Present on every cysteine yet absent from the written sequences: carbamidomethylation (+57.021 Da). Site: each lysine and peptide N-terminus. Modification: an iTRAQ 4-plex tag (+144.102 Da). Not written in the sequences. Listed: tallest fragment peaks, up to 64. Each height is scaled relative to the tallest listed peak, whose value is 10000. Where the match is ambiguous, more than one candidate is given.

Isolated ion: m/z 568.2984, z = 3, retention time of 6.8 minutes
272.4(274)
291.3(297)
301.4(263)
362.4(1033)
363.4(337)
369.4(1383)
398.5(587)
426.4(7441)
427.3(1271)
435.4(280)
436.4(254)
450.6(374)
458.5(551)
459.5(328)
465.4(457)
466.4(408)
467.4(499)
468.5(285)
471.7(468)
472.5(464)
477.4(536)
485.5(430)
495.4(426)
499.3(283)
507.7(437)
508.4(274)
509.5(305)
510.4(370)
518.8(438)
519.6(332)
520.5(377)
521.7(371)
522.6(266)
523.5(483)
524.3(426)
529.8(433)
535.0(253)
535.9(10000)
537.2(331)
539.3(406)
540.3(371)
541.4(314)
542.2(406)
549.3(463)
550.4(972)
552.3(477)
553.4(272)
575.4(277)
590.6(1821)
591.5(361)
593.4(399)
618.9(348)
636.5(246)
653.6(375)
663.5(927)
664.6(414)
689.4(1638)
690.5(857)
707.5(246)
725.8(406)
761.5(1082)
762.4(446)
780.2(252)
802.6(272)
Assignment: PRPGHPRPAS[+79.9663]GPPR [secure]
Modified residues: phosphorylation on S10 | Chemical formula: C68[13C]3H116N26[15N]O20P | Calculated mass: 1701.8699 Da | Precursor mass error: +2.1 ppm | Intensity explained: 60% | Organism: Homo sapiens | Neutral mass: 1701.873 Da | Order taken from the database: P1-R2, P3-H5, P6-R7, P8-A9, P13-R14
Ions assigned: 272.4 y2 | 369.4 y3 | 398.5 b2 | 426.4 y4 | 427.3 y4 iso1 | 535.9 prec-H3PO4(3+) | 590.6 b10-H3PO4(2+) | 593.4 y5 | 618.9 b11-H3PO4(2+) | 663.5 y7-H3PO4 | 664.6 y7-H3PO4 iso1 | 689.4 b5 | 690.5 b5 iso1 | 761.5 y7 | 762.4 y7 iso1

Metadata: Sample from Homo sapiens. Quantitative phosphoproteomics comparing a metastatic clone of the colorectal cancer cell line HCT116 with its non-metastatic parent clone. Sample conditions: strain: HCT116; material: cells; extract: IMAC phosphopeptide enrichment; itraq mix: metastatic clone (116, 117) and non-metastatic parent clone (114, 115). The digestion used trypsin. Instrument used: LTQ Orbitrap Velos. Fragments were measured at unit resolution, so match them within 0.5 m/z.